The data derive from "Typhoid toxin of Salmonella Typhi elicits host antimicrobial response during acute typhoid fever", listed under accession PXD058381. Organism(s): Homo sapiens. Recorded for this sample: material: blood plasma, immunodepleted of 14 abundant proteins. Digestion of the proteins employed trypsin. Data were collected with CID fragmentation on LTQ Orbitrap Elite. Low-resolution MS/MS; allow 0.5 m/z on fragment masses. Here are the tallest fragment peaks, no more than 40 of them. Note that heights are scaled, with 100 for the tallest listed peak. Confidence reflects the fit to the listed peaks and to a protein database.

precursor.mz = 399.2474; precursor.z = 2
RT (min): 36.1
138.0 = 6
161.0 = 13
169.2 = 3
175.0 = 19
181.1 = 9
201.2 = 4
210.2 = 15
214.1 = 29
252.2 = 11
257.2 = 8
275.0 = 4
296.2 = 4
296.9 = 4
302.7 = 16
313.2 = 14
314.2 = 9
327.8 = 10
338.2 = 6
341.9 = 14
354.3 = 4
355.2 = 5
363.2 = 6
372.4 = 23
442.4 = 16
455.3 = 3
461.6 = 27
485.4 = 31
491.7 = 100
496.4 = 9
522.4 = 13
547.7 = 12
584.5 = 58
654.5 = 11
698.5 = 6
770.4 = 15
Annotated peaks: 275.0: y3 +GAK, 372.4: y4 +P, 485.4: y5 +L, 584.5: y6 +V, 698.5: y7 +N, 214.1: b2 +VN, 313.2: b3 +V, 201.2: y2-NH3, 257.2: y3-H2O, 354.3: y4-H2O, 355.2: y4-NH3, 296.2: b3-NH3
Putative IDs:
1) VNVLPGAK (99%)
Modifications: none
Theoretical neutral mass: 796.4807 Da
Error: -0.6 ppm
Cleavages seen: 5 of 7
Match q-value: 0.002
Precursor neutral mass: 796.480 Da
Residues the ladder does not order: G6-K8